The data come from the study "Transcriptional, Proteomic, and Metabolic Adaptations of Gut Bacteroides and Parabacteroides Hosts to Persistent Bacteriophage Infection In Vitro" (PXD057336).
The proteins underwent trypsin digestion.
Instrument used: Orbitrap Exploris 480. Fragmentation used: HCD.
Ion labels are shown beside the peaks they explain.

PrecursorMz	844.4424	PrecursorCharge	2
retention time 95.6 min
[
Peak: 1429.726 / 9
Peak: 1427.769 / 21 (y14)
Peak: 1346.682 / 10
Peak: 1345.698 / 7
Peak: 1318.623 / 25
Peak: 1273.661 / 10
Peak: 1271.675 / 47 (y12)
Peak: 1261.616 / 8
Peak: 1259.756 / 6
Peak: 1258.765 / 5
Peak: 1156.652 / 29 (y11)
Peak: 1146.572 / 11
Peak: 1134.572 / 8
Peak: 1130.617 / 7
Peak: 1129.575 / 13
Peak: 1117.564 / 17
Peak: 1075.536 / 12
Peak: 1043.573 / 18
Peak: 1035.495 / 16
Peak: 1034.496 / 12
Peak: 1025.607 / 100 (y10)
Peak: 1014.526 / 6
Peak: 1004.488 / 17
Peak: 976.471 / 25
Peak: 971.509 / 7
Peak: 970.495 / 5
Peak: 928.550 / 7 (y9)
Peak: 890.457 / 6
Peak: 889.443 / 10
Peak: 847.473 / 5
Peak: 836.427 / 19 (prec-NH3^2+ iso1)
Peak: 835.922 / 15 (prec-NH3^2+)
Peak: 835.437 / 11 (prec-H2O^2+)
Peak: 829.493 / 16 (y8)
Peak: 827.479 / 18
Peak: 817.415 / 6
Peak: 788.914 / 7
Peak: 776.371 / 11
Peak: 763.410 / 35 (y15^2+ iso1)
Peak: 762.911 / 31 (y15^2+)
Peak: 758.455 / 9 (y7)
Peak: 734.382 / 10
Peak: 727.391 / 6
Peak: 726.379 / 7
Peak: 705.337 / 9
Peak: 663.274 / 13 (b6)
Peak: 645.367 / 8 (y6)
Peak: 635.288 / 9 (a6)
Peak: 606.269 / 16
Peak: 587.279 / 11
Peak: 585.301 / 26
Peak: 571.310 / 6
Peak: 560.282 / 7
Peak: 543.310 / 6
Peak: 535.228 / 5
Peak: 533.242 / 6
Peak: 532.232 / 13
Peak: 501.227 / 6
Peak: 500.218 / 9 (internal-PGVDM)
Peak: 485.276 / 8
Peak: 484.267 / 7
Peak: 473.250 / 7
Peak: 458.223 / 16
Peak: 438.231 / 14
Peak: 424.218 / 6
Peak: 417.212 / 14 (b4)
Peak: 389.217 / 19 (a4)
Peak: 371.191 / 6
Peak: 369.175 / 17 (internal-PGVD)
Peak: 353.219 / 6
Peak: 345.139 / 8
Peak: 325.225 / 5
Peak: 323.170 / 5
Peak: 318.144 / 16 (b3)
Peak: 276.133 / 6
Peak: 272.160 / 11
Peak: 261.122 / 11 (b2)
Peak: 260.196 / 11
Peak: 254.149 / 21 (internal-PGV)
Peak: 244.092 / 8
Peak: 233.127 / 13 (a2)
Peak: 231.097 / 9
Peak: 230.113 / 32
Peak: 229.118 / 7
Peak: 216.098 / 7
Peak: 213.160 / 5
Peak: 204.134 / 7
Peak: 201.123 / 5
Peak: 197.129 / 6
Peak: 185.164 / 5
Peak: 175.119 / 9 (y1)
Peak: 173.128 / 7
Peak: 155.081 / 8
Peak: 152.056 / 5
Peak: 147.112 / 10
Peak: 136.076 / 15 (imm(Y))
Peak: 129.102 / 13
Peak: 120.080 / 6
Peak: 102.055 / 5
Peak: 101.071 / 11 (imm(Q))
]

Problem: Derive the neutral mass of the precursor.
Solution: The calculation (m/z − 1.00728) × 2 returns 1686.870 Da.

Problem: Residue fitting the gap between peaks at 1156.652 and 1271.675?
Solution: That is a gap of 115.023, so it matches aspartate (D) (residue mass 115.027).

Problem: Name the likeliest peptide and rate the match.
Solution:
1) YPGVDMPVALTQIAGR [very strong]
Likely also present: LTQDILDLAVANNC(cam)K (2+), giving y1 147.11, b4 458.22, y4 535.23, b5 571.31, y5 606.27, y6 705.34, y7 776.37, y10 1117.56